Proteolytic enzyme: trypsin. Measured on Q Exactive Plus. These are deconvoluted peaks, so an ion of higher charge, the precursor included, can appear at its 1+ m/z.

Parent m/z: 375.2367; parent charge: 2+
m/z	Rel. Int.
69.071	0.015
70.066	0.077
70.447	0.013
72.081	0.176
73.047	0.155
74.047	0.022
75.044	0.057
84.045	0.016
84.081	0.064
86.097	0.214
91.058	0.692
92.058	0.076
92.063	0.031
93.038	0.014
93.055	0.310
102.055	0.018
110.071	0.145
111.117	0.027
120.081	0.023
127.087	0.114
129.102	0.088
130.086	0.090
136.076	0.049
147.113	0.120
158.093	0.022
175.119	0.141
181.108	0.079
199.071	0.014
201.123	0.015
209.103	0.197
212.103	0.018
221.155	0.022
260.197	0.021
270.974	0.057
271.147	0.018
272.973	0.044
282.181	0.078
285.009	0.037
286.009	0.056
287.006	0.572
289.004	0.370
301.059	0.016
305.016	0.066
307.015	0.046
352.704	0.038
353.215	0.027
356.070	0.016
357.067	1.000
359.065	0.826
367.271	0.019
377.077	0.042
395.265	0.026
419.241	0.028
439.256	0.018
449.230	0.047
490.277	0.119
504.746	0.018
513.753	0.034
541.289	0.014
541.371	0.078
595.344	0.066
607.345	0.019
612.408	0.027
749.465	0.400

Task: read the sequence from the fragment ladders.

The neutral mass is 748.459 Da for the 2+ precursor at m/z 375.2367.

y fragments, read from the C-terminus, starting with one water and one proton (19.018):
y1 147.113: +128.095 = K
y2 260.197: +113.084 = L/I
y? 541.371: +281.174 = an unassigned stretch
y? 612.408: +71.037 = A
Taking the last y ion from MH+ leaves 137.06 = H

b ladder, starting at 1.007 for a proton, read from the N-terminus:
b2 209.103: +208.096 = a gap that could be A + H
b4 419.241: +210.138 = a gap that could be L/I + P
b5 490.277: +71.036 = A
Last b -> MH+ - H2O (whole peptide): 241.18 = a gap that could be K + L/I

From these steps alone: HA{210.138}ALK. Any L could be I.

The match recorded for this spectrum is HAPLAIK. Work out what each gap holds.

210.138 Da is PL, whose residues add up to 210.137.
Whole peptide: calculated 748.460 Da, measured 748.459.

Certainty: good, 95%
What each peak is:
y1 147.11
y2 260.20
y5 541.37
y6 612.41
b2 209.10
b4 419.24
b5 490.28
y1-H2O 129.10
y1-NH3 130.09
a2 181.11
precursor 749.47
imm P 70.07
imm K-NH3 84.08
imm L/I 86.10
imm H 110.07